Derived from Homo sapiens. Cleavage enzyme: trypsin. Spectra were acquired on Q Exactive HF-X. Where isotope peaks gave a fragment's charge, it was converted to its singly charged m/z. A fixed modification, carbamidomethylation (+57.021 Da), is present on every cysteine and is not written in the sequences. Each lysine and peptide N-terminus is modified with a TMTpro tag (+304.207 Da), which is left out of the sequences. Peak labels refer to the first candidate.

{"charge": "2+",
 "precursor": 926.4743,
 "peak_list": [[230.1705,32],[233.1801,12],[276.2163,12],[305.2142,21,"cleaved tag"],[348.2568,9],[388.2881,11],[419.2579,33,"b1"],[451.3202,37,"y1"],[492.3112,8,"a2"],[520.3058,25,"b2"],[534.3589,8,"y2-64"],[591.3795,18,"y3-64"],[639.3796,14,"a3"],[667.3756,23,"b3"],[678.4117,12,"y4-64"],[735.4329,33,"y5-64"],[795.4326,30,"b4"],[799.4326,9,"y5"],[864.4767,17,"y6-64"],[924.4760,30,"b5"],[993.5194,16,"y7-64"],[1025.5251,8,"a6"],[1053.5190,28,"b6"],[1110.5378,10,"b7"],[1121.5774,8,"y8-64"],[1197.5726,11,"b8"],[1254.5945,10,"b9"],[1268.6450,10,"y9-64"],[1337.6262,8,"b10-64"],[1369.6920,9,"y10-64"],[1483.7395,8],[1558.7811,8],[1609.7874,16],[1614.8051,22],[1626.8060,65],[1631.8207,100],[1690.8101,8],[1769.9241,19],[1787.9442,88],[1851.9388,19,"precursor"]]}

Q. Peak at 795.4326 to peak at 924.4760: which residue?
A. The step is 129.0434; glutamate (E) has residue mass 129.0426 and matches it.

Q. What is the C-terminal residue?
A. Lysine, i.e. K.

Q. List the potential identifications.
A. NTFQEEGSGM(+15.99)K - confident

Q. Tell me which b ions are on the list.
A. b1, b2, b3, b4, b5, b6, b7, b8 and b9.

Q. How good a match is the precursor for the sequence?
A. Error +0.6 ppm vs. calculated m/z 926.4738.

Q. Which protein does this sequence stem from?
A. Protein Smaug homolog 1 (SAMD4A, Q9UPU9), residues 316 to 326.